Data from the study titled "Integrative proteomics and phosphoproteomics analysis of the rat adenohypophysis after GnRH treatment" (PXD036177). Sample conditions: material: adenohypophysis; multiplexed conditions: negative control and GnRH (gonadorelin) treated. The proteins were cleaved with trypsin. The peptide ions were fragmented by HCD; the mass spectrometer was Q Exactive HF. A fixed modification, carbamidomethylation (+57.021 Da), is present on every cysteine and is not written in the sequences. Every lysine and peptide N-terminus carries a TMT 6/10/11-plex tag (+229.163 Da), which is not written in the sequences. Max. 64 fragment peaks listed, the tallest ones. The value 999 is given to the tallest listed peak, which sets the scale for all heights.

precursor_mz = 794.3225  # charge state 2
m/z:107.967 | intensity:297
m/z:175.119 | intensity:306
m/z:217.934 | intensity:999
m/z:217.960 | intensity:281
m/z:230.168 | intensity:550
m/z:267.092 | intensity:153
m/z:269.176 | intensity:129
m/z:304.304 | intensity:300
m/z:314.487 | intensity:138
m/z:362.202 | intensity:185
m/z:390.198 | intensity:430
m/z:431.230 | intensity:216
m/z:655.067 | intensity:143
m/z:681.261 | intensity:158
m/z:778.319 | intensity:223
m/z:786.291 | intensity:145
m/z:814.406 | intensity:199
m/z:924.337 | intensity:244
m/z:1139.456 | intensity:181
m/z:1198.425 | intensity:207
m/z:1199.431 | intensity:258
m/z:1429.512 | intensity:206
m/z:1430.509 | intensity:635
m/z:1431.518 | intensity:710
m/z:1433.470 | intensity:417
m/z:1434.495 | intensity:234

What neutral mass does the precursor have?
1586.630 Da, found by subtracting 1.00728 from the m/z and multiplying the difference by 2.

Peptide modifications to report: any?
No modifications to list.

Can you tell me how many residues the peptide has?
11 residues.

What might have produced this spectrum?
CCMENSQGCGR
ID confidence: 0.99

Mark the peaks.
y1 (175.119), cleaved tag (230.168), a1 (362.202), b1 (390.198), b3 (681.261), y7 (778.319), b5 (924.337), b7 (1139.456), y10 (1198.425), y10 isotope (1199.431)

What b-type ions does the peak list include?
b1, b3, b5 and b7.